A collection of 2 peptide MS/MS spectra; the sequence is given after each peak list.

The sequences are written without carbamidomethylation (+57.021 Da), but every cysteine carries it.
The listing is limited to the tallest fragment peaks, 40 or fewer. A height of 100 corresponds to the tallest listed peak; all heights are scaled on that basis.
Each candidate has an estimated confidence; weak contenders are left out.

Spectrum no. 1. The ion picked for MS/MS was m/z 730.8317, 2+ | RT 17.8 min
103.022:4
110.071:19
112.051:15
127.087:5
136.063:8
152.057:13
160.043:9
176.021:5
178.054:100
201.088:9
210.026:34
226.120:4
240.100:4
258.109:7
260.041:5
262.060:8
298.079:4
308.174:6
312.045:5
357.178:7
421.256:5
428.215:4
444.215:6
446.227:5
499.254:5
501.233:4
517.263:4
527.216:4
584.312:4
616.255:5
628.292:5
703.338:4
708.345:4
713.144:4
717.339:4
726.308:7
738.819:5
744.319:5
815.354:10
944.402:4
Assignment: SSTVAAEAQDGPQEA [0.99]
Mods: none | Molecular formula: C58H93N17O27 | Protein: Polymeric immunoglobulin receptor (PIGR, P01833) | Taxon: Homo sapiens
Ions assigned:
103.022:4 <n/a>
110.071:19 <n/a>
112.051:15 <n/a>
127.087:5 <n/a>
136.063:8 <n/a>
152.057:13 <n/a>
160.043:9 <n/a>
176.021:5 <n/a>
178.054:100 <n/a>
201.088:9 <y2-H2O>
210.026:34 <n/a>
226.120:4 <n/a>
240.100:4 <n/a>
258.109:7 <b3-H2O>
260.041:5 <n/a>
262.060:8 <n/a>
298.079:4 <n/a>
308.174:6 <n/a>
312.045:5 <n/a>
357.178:7 <b4-H2O>
421.256:5 <n/a>
428.215:4 <b5-H2O>
444.215:6 <y4>
446.227:5 <b5>
499.254:5 <b6-H2O>
501.233:4 <y5>
517.263:4 <b6>
527.216:4 <n/a>
584.312:4 <n/a>
616.255:5 <y6>
628.292:5 <b7-H2O>
703.338:4 <n/a>
708.345:4 <n/a>
713.144:4 <n/a>
717.339:4 <b8>
726.308:7 <y7-H2O>
738.819:5 <n/a>
744.319:5 <y7>
815.354:10 <y8>
944.402:4 <y9>

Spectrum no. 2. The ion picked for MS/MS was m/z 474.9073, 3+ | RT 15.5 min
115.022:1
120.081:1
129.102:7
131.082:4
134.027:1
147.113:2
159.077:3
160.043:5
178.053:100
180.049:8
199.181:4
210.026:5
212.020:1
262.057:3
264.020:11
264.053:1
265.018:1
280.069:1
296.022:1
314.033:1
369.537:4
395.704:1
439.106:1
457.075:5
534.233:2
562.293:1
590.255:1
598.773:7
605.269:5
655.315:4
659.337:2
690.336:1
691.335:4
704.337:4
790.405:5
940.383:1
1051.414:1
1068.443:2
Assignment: LIKQNCDQFEK [0.90]
Mods: only the fixed ones | Molecular formula: C61H99N17O20S | Protein: Albumin (ALB, P02769) | Taxon: Bos taurus
Ions assigned:
115.022:1 <n/a>
120.081:1 <Imm-F>
129.102:7 <y1-H2O>
131.082:4 <n/a>
134.027:1 <n/a>
147.113:2 <y1>
159.077:3 <n/a>
160.043:5 <n/a>
178.053:100 <n/a>
180.049:8 <n/a>
199.181:4 <a2>
210.026:5 <n/a>
212.020:1 <n/a>
262.057:3 <n/a>
264.020:11 <n/a>
264.053:1 <n/a>
265.018:1 <n/a>
280.069:1 <n/a>
296.022:1 <n/a>
314.033:1 <n/a>
369.537:4 <n/a>
395.704:1 <n/a>
439.106:1 <n/a>
457.075:5 <n/a>
534.233:2 <n/a>
562.293:1 <n/a>
590.255:1 <y9-NH3²⁺>
598.773:7 <y9²⁺>
605.269:5 <n/a>
655.315:4 <y10²⁺>
659.337:2 <n/a>
690.336:1 <n/a>
691.335:4 <n/a>
704.337:4 <n/a>
790.405:5 <n/a>
940.383:1 <y7>
1051.414:1 <y8-NH3>
1068.443:2 <y8>

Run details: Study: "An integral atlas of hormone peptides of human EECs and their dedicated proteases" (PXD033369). The sample derives from Homo sapiens. Experimental condition: genotype: wild type. Cleavage enzyme: trypsin. Acquired on Orbitrap Exploris 480.